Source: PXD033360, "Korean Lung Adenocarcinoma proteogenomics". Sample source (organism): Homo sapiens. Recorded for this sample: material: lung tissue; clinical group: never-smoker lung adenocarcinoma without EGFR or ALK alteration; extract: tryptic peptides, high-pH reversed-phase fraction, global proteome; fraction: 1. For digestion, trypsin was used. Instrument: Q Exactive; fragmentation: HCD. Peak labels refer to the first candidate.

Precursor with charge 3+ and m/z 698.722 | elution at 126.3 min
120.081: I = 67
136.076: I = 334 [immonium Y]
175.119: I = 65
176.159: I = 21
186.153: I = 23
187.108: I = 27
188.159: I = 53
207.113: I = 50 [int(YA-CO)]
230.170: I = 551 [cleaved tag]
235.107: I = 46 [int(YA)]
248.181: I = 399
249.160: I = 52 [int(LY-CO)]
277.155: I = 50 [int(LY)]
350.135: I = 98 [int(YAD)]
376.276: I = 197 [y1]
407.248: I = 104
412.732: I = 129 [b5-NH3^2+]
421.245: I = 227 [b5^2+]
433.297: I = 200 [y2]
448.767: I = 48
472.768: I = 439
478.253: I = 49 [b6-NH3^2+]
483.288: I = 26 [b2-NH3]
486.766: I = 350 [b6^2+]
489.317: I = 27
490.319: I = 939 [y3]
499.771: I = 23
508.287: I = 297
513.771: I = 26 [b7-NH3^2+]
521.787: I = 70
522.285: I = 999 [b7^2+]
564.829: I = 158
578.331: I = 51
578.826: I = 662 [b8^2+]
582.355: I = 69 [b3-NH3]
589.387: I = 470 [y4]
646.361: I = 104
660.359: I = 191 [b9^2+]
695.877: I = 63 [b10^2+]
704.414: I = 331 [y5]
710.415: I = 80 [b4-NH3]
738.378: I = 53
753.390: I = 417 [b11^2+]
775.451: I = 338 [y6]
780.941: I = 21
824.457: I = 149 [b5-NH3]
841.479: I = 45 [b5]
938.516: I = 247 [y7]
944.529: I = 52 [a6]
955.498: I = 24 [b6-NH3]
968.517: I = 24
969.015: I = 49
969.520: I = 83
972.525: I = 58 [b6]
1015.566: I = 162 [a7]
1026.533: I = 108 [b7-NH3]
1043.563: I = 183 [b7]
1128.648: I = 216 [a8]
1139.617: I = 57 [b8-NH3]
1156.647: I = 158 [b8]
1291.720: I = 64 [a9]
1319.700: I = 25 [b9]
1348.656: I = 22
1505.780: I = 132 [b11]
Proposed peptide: [TMT6plex]-NRVQNMALYADVGGK[TMT6plex] (high)
PTMs: a TMT 6/10/11-plex tag on the N-terminus and a TMT 6/10/11-plex tag on K15
Share of listed intensity explained: 79%
Bonds covered: 10 of 14
Protein: Translocon-associated protein subunit delta (SSR4, P51571)
Position in protein: 59-73
Organism: Homo sapiens
Precursor neutral mass: 2093.144 Da